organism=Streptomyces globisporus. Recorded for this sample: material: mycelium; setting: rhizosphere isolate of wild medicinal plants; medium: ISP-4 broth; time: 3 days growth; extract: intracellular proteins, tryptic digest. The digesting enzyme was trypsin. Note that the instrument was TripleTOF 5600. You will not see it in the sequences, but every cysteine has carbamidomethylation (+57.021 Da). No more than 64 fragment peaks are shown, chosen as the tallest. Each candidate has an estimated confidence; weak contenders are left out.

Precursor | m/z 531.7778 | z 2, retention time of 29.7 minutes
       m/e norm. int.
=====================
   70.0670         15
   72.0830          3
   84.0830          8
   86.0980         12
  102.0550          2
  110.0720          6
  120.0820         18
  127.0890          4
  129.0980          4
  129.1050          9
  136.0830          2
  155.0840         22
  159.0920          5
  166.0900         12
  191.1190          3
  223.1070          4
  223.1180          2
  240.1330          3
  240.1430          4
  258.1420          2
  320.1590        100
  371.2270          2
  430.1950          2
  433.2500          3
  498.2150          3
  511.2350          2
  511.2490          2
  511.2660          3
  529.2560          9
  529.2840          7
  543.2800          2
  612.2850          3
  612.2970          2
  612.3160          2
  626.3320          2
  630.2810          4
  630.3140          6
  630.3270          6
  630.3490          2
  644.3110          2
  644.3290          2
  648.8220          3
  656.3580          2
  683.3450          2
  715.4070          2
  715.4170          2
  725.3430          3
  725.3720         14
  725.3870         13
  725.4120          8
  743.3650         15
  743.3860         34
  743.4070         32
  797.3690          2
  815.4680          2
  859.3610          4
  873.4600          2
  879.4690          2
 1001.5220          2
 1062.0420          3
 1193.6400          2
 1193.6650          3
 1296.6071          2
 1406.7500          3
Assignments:
mz,ion
223.1070,y_2 +GF
320.1590,y_3 +P
433.2500,y_4 +I
430.1950,b_4
529.2560,b_5 +V
630.3140,b_6 +T
743.3860,b_7 +I
873.4600,y_8-NH3
511.2490,b_5-H2O
612.2970,b_6-H2O
725.3870,b_7-H2O
879.4690,b_9-H2O
240.1330,int EK-H2O
258.1420,int EK
70.0670,imm. P
72.0830,imm. V
86.0980,imm. L/I
102.0550,imm. E
120.0820,imm. F
Candidate sequences: {"GDEKVTIPGF": 0.99}
Mods: none
Formula: C48H75N11O16
Precursor error: +1.6 ppm
Organism: Streptomyces globisporus
Measured neutral mass: 1061.541 Da
Cleavage: one end was not made by the enzyme
Stretches of unproven order: G1-K4, G9-F10